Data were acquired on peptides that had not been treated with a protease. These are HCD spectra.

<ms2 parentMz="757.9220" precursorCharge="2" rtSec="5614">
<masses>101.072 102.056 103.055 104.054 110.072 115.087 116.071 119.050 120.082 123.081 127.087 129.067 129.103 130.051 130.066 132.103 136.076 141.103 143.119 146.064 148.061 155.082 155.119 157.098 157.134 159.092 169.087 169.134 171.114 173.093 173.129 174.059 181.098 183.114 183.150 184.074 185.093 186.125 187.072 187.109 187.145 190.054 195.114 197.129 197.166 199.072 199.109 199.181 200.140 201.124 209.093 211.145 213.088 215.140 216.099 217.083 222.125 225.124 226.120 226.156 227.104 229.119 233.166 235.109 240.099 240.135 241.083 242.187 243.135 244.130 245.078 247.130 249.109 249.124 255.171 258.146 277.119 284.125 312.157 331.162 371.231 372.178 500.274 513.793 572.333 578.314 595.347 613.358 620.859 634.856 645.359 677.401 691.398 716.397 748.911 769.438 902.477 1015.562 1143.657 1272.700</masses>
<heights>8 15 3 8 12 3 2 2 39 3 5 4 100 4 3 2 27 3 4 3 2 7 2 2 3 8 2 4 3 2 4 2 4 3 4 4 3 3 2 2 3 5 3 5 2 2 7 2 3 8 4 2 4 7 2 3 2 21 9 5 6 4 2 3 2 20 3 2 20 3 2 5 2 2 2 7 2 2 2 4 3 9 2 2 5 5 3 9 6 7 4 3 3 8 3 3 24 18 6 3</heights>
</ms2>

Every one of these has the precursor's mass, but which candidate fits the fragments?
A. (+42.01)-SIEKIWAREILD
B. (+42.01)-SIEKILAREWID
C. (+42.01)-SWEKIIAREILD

Select A ((+42.01)-SIEKIWAREILD). b and y ions matched: 17 for A, 13 for B and 8 for C.

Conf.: 99%
Marked peaks:
y_7 902.477
b_2-H2O 225.124
b_2 243.135
y_8 1015.562
a_1 102.056
b_3 372.178
b_5 613.358
imm(W) 159.092
y_6 716.397
b_10++ 634.856
a_2 215.140
y_9 1143.657
y_9++ 572.333
y_2 247.130
b_9++ 578.314
b_1 130.051
y_5 645.359
y_2-H2O 229.119
y_10 1272.700
b_5-H2O 595.347
internal-IEK 371.231
b_11++ 691.398
parent-H2O++ 748.911
b_4 500.274
b_8++ 513.793